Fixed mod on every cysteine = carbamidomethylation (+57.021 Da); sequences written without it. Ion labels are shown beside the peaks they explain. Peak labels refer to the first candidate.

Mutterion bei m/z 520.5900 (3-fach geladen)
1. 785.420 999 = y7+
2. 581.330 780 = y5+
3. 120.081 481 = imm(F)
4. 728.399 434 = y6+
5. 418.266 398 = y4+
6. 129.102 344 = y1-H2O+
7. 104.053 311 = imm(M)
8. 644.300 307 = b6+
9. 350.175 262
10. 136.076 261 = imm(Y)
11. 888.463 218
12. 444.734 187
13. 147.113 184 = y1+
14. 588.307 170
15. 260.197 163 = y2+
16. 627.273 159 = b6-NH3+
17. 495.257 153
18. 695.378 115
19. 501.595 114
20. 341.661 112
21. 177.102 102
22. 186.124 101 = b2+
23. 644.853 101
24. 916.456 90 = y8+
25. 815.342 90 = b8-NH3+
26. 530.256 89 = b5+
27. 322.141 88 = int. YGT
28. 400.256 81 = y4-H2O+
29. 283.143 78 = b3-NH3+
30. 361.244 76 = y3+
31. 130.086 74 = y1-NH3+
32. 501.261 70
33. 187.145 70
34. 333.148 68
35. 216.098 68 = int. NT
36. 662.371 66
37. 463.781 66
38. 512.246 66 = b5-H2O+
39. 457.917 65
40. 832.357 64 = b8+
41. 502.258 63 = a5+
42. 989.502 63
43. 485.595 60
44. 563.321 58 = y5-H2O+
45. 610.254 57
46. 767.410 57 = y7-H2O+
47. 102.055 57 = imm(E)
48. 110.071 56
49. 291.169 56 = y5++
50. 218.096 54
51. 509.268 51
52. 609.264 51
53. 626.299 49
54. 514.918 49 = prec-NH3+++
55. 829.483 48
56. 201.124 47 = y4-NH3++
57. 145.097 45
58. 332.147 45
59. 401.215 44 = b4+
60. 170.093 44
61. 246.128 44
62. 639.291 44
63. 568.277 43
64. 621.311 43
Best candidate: GKNTENMGFYGTLK
Estimated confidence: near certain
Modified residues: none
Calculated mass: 1558.7450 Da
Precursor mass error: +2.0 ppm
Explained intensity: 69%
Bonds covered: 11 of 13
Observed mass: 1558.748 Da

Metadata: Fragmentation: HCD; instrument: Orbitrap Fusion ETD. These are synthetic peptides, not a digest.